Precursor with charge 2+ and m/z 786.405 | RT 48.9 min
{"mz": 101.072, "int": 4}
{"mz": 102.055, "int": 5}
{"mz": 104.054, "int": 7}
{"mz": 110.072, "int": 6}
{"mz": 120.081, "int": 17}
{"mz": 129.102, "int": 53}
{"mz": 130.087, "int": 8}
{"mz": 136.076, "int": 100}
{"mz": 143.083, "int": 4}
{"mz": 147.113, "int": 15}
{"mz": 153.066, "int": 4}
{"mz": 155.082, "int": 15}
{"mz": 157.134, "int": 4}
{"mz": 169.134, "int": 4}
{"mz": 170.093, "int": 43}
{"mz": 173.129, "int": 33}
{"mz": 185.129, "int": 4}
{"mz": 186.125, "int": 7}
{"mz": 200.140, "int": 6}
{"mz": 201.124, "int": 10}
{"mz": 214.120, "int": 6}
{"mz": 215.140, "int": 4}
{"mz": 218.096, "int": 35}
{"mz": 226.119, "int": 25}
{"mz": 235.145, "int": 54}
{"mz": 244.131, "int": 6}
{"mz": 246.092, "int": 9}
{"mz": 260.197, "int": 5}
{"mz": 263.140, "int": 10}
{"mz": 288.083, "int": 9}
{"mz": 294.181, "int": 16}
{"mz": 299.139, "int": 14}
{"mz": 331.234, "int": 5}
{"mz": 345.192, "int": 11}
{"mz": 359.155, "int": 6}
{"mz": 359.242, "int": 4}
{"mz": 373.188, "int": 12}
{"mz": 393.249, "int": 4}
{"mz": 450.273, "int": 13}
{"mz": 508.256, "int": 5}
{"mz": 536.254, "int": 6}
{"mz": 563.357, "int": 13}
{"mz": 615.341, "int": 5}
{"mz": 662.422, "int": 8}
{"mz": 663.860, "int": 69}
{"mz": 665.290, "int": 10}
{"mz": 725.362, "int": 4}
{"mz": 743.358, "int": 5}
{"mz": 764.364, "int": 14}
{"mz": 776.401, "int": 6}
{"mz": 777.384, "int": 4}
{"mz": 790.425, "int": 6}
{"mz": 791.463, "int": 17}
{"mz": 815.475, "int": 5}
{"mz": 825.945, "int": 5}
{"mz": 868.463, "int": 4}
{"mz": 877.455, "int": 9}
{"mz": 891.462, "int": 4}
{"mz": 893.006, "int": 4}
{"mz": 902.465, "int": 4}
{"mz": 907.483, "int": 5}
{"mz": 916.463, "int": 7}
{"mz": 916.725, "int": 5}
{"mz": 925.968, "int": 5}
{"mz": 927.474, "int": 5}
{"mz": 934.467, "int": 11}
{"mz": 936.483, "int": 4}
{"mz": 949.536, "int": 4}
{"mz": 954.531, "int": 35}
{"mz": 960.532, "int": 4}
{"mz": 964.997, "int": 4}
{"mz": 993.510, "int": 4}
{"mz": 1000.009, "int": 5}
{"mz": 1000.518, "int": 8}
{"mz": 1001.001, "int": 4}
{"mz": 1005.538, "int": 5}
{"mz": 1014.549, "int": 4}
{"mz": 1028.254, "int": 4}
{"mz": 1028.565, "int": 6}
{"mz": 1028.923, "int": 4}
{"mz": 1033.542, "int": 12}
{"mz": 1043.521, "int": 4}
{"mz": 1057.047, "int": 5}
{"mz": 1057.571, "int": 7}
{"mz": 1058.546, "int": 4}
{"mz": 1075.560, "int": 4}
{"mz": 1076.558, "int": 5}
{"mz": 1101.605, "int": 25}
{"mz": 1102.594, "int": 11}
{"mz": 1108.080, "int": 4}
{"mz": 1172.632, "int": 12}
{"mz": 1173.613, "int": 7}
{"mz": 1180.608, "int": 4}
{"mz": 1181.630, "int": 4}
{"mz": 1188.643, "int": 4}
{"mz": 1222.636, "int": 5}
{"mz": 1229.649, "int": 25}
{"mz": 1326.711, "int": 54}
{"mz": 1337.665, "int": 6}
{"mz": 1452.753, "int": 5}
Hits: {"NMPGAFYEVLGVFK": "99%"}
Mods: none
Bond coverage: 12 of 13
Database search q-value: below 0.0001
From protein: Prephenate dehydratase (pheA, Q6LX25)
Location: 199-212
Order not fixed by the main ion series: N1-M2
Explained peaks: 147.113 y1+ | 294.181 y2+ | 393.249 y3+ | 450.273 y4+ | 563.357 y5+ | 662.422 y6+ | 791.463 y7+ | 954.531 y8+ | 1101.605 y9+ | 1172.632 y10+ | 1229.649 y11+ | 615.341 y11++ | 1326.711 y12+ | 663.860 y12++ | 246.092 b2+ | 129.102 y1-H2O+ | 130.087 y1-NH3+ | 218.096 a2+ | 777.384 p-H2O++ | 155.082 PG internal | 226.119 PGA internal | 373.188 PGAF internal | 536.254 PGAFY internal | 665.290 PGAFYE internal | 102.055 immonium E | 104.054 immonium M | 120.081 immonium F | 136.076 immonium Y

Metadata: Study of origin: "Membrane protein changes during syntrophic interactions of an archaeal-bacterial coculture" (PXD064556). The study covers Nitratidesulfovibrio vulgaris str. Hildenborough and Methanococcus maripaludis S2. Conditions of this sample: treatment: monoculture; material: whole cells; medium: CCMA medium, anaerobic, 37 °C; time: stationary phase. The protease used was trypsin. Data were collected with HCD fragmentation on Orbitrap Exploris 480.